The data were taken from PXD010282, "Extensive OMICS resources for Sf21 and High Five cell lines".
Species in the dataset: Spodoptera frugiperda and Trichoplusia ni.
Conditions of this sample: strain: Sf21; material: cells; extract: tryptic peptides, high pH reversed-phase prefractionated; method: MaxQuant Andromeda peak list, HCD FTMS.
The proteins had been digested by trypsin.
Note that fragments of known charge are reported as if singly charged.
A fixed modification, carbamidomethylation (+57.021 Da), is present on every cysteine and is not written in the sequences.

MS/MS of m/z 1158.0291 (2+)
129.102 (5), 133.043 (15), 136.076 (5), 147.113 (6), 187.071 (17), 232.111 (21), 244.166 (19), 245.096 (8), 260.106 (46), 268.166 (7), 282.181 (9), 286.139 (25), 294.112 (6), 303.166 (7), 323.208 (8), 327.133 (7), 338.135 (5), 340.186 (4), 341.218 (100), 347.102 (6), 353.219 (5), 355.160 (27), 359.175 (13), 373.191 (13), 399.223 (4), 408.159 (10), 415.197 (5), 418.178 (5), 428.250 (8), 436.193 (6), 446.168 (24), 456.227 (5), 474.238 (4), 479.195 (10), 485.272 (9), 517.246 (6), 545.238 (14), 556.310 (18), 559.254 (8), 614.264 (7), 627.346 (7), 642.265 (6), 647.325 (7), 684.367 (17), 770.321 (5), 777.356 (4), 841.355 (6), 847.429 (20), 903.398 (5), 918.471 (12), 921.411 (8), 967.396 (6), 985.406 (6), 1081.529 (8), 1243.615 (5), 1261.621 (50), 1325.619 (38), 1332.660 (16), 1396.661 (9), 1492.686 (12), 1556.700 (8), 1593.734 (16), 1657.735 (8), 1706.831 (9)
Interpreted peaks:
- 129.102: y1-H2O
- 133.043: Imm-C(cam)
- 136.076: Imm-Y
- 147.113: y1
- 187.071: b2
- 232.111: internal VC-CO
- 244.166: y2
- 245.096: internal PM[+15.9949]
- 260.106: internal VC
- 286.139: b3
- 323.208: y3-H2O
- 341.218: y3
- 359.175: internal VCV
- 373.191: internal CVL
- 408.159: internal PM[+15.9949]Y
- 418.178: a4
- 428.250: y4
- 446.168: b4
- 474.238: internal CVLT
- 479.195: internal APM[+15.9949]Y
- 485.272: y5
- 517.246: a5
- 545.238: b5
- 556.310: y6
- 627.346: y7
- 684.367: y8
- 847.429: y9
- 918.471: y10
- 1081.529: y11
- 1261.621: y13-CH4SO
- 1325.619: y13
- 1332.660: y14-CH4SO
- 1396.661: y14
- 1492.686: y15-CH4SO
- 1556.700: y15
- 1593.734: y16-CH4SO
- 1657.735: y16
- 1706.831: y17-CH4SO
Peptide candidates:
#1 GEVCVLTCAPM[+15.9949]YAYGAAGSPPK, 0.99
Modifications: oxidation on M11
Chemical formula: C100H155N25O32S3
Mass error: +0.2 ppm
Explained intensity: 78%
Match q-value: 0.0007
Source protein: peptidylprolyl isomerase (LOC118269798, A0A2H1W3B0)
Location: 84-105
Order not shown by the fragments: G1-E2, P10-M11